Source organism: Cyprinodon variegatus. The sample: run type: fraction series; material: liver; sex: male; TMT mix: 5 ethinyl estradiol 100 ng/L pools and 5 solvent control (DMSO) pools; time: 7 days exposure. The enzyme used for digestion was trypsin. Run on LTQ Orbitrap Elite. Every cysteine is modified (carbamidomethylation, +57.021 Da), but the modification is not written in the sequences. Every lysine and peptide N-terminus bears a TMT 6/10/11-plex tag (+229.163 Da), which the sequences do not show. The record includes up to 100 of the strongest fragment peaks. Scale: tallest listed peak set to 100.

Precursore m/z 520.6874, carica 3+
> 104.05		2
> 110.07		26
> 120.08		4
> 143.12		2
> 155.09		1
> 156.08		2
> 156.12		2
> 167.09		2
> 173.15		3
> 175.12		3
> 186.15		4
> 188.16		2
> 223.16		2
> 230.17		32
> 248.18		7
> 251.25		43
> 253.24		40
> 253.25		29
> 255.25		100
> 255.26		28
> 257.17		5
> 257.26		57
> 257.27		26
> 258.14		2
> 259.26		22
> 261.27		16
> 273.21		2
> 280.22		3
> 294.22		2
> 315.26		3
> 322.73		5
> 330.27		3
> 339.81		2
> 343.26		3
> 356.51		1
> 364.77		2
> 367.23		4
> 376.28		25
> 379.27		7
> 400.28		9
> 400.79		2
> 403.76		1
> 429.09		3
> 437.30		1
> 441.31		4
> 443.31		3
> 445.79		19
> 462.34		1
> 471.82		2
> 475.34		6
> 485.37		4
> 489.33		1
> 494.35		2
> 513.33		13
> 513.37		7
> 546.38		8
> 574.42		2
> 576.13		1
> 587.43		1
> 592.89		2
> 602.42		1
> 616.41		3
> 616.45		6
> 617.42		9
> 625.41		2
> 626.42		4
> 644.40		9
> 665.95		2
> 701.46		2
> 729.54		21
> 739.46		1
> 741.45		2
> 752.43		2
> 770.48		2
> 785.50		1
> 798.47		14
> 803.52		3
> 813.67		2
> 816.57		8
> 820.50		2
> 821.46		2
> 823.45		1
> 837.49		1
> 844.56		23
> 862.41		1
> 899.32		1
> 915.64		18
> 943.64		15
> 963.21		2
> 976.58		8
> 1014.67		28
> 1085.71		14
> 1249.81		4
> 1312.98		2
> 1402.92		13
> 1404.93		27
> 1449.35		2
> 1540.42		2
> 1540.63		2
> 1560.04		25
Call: KGISVAAVK, confident, 99%
Modifications: only the fixed ones | Error: +1.6 ppm | Matched intensity: 29% | Bond coverage: 8 of 8 | Protein match: H15 domain-containing protein (A0A3Q2DWY9) | Protein positions: 47-55 | Precursor neutral mass: 1559.040 Da | Residues the ladder does not order: none
Explained peaks: 230.17 = tag ion, 1014.67 = b6, 1560.04 = p, 376.28 = y1, 844.56 = b4, 729.54 = a3, 915.64 = a5, 943.64 = b5, 1085.71 = b7, 617.42 = y4, 816.57 = a4, 546.38 = y3, 379.27 = b3^2, 616.45 = a2, 475.34 = y2, 322.73 = b2^2, 803.52 = y6, 294.22 = b1^2, 592.89 = b8^2, 587.43 = b1